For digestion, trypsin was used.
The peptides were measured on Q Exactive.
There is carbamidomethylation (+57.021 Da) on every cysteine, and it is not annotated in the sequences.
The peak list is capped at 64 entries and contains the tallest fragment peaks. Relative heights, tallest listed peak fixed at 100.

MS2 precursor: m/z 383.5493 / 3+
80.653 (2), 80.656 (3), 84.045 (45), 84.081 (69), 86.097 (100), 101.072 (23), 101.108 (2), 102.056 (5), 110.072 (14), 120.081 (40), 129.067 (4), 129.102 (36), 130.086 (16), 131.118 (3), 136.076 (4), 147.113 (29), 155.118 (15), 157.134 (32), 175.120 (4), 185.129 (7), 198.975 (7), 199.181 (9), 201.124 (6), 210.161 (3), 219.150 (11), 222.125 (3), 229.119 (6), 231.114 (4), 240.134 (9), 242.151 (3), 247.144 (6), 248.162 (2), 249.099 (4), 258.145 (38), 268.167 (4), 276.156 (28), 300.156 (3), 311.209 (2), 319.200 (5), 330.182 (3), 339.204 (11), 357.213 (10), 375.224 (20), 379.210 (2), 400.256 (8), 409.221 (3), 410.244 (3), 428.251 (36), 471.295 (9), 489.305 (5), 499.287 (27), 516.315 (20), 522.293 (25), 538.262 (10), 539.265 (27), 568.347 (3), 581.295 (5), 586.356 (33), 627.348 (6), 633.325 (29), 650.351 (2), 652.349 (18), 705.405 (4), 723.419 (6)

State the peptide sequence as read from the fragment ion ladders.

The neutral mass is 1147.626 Da for the 3+ precursor at m/z 383.5493.

y fragments, read from the C-terminus, starting with one water and one proton (19.018):
y1 147.113: +128.095 = K
y2 276.156: +129.043 = E
y3 375.224: +99.068 = V
y4 522.293: +147.069 = F
y5 650.351: +128.058 = Q
MH+ minus the last y ion: 498.28 = a stretch that the mass alone does not identify

b ladder as read from the N-terminus, with a proton (1.007) as the base:
b 357.213: +356.206 = a stretch that the mass alone does not identify
b 428.251: +71.038 = A
b 499.287: +71.036 = A
b 627.348: +128.061 = Q

Reading, N- to C-terminus: <gap 356.206>AAQFVEK (unresolved stretches are given as masses).

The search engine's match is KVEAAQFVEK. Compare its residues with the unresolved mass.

The gap of 356.206 is KVE, calculated 356.206.
Whole peptide: calculated 1147.624 Da, measured 1147.626.

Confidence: 99%
Peak identities: immonium K-17 84.08; immonium E-18 84.05; immonium F 120.08; y2-18 258.15; y1-18 129.10; b4 428.25; y5-17 633.33; y1 147.11; y2 276.16; b5 499.29; y4 522.29; immonium Q 101.07; y3 375.22; y1-17 130.09; b3-18 339.20; b3 357.21; a5 471.30; a4 400.26; b6 627.35; immonium E 102.06; internal VEA 300.16; b2-18 210.16; b4-18 410.24; y5 650.35; a1 101.11
Looks chimeric with: AIIQHPGIATK, 3+, precursor 383.57. Ions: b2 185.13; y2 248.16; y3 319.20; y5 489.31; y6 586.36; y7 723.42